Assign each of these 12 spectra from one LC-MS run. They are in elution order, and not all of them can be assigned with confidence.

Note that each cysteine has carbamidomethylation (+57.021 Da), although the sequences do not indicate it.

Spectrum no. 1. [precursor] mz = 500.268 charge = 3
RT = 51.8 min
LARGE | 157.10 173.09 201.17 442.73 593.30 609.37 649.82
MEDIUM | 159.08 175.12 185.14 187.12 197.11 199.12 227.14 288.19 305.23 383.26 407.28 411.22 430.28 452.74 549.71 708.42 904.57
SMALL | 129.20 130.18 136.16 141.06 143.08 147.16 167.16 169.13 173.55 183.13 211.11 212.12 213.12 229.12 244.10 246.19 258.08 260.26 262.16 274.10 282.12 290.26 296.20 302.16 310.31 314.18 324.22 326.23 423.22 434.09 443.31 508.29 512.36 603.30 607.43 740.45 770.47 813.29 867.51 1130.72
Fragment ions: 175.12 y1+, 246.19 y2+, 383.26 y3+, 512.36 y4+, 609.37 y5+, 305.23 y5++, 708.42 y6+, 904.57 y8+, 452.74 y8++, 1130.72 y10+, 185.14 b2+, 282.12 b3+, 229.12 y2-NH3+, 508.29 y9-H2O++, 167.16 b2-H2O+, 157.10 y1-H2O+ or a2+
Likeliest peptide: ALPSPEPVVPEHAR, probability 0.99

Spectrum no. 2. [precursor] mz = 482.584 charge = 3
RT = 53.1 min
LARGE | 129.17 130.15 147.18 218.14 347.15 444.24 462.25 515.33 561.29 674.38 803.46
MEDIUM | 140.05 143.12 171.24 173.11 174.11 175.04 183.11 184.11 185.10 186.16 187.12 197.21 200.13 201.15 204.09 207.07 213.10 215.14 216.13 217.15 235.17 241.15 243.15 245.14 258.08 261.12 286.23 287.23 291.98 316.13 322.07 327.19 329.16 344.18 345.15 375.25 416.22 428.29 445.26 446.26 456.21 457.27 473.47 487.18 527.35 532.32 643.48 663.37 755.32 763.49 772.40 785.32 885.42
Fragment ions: 147.18 y1+, 218.14 y2+, 347.15 y3+, 462.25 y4+, 561.29 y5+, 674.38 y6+, 803.46 y7+, 216.13 b2+, 173.11 b3++, 444.24 b4+, 515.33 b5+, 772.40 b7+, 885.42 b8+, 129.17 y1-H2O+, 200.13 y2-H2O+, 327.19 b3-H2O+, 416.22 a4+
Likeliest peptide: SKEVAQELVDEAK, probability 0.99

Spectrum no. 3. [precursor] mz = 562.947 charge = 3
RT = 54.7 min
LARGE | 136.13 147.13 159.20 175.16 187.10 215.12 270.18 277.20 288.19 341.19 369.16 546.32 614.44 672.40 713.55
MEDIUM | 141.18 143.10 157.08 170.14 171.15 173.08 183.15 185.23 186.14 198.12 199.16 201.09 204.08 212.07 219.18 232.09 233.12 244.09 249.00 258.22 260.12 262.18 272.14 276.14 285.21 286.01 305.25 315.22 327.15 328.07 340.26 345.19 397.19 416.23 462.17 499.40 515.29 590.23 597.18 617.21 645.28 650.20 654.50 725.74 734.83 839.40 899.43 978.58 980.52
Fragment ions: none made
Likeliest peptide: unknown

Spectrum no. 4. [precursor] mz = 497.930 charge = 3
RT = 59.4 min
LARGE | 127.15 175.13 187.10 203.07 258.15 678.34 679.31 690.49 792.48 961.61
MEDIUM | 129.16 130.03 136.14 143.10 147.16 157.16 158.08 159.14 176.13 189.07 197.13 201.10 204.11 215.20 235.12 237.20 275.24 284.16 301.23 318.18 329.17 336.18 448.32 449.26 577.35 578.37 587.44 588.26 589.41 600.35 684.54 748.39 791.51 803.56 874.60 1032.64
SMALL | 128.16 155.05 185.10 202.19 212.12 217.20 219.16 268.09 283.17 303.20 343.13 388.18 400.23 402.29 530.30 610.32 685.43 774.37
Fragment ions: none made
Likeliest peptide: no confident match

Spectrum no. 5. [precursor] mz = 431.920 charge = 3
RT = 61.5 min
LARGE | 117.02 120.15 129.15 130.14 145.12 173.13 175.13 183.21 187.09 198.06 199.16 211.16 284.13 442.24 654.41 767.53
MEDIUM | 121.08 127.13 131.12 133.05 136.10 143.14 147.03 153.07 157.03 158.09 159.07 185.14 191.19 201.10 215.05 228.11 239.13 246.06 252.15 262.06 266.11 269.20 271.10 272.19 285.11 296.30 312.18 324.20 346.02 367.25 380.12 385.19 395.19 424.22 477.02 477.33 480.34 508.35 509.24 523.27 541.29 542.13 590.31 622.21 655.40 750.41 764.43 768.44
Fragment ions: 147.03 y1+, 284.13 y2+, 385.19 y3+, 442.24 y4+, 541.29 y5+, 654.41 y6+, 767.53 y7+, 145.12 b2+, 129.15 y1-H2O+, 266.11 y2-H2O+, 367.25 y3-H2O+, 424.22 y4-H2O+, 523.27 y5-H2O+, 198.06 b3-H2O+, 509.24 b6-H2O+, 117.02 a2+, 655.40 y6+ iso1, 768.44 y7+ iso1
Likeliest peptide: GSATPLLLVGTHK, probability 0.99

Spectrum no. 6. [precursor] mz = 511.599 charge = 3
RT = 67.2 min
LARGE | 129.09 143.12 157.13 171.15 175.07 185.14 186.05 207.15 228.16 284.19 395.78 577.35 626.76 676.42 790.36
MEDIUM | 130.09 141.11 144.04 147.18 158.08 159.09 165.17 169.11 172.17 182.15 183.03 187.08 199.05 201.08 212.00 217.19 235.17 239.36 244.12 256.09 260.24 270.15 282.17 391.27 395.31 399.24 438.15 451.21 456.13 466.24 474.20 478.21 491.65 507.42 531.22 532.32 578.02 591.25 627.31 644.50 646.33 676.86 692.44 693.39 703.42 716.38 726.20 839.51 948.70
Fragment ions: none made
Likeliest peptide: unknown

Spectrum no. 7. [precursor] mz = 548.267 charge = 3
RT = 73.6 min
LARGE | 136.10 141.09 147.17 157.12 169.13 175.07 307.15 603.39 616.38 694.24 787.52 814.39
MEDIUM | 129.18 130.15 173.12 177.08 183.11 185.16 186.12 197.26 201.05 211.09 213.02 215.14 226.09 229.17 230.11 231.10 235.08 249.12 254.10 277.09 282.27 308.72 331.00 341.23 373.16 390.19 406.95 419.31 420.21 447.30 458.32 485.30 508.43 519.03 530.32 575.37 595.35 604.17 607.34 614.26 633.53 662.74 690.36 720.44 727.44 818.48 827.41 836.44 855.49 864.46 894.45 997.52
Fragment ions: 147.17 y1+, 307.15 y2+, 420.21 y3+, 616.38 y5+, 308.72 y5++, 390.19 y6++, 836.44 y7+, 694.24 b5+, 864.46 b7+, 603.39 b10-H2O++, 136.10 imm Y
Likeliest peptide: KFCEEIGYPVICK, probability 0.99

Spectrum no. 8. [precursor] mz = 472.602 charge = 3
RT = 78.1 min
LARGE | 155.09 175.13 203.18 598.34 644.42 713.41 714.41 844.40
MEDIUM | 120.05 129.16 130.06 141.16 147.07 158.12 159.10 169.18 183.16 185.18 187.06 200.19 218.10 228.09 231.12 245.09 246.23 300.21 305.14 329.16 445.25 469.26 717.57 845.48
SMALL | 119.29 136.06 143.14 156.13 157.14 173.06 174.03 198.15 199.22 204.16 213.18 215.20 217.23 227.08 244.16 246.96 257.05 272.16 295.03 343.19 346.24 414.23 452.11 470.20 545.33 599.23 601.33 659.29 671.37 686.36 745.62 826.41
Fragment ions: none made
Likeliest peptide: no peptide assigned

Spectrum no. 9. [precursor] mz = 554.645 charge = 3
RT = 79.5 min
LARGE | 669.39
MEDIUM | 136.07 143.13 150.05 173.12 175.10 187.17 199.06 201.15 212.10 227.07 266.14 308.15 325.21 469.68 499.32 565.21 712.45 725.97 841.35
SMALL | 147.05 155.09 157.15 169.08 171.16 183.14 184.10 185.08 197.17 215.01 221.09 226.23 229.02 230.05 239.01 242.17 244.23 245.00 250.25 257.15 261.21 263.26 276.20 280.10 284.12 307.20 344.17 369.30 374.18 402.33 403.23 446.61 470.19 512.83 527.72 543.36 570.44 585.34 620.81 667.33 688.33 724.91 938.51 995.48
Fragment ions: none made
Likeliest peptide: no peptide assigned

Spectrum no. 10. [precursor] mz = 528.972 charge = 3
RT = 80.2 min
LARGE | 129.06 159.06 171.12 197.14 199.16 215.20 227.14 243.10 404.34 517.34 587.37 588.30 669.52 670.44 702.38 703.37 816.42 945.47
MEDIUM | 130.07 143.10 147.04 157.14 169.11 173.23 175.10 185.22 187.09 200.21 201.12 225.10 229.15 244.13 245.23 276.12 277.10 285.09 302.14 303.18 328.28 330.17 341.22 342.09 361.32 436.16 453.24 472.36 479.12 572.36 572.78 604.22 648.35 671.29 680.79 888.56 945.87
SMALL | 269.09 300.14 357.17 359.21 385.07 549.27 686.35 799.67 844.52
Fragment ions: none made
Likeliest peptide: no confident match

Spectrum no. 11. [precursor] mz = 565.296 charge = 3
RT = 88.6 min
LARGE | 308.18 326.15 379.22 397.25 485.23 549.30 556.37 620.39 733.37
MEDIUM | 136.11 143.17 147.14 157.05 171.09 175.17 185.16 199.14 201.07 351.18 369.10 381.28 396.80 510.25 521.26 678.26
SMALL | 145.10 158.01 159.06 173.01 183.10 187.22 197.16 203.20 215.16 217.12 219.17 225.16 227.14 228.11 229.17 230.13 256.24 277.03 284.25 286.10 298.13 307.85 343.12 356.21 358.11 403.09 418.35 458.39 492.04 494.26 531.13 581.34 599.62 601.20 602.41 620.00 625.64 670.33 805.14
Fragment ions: none made
Likeliest peptide: none found

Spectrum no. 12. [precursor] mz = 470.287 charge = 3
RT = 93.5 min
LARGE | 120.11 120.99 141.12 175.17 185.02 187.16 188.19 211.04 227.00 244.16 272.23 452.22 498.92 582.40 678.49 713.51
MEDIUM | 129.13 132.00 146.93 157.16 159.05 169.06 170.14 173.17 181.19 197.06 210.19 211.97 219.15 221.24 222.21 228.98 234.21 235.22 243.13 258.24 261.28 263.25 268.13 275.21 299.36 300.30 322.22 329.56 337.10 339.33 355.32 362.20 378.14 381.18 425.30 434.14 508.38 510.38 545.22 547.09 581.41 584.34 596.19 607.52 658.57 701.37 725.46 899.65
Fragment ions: none made
Likeliest peptide: none found

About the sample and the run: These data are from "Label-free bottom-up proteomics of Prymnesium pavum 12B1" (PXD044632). Species: Prymnesium parvum. Bottom-up label-free proteomics of the haptophyte alga Prymnesium parvum strain 12B1, aimed at finding tryptic peptides that confirm expression of the putative giant PKZILLA polyketide synthase proteins. One cell pellet was digested and injected three times as technical replicates. The sample: strain: 12B1; material: lyophilized cell pellet; extract: tryptic peptides (urea/SDS lysate). The digest was prepared with trypsin. Data were collected with HCD fragmentation on Orbitrap Fusion. Fragment m/z values are accurate only to about 0.5.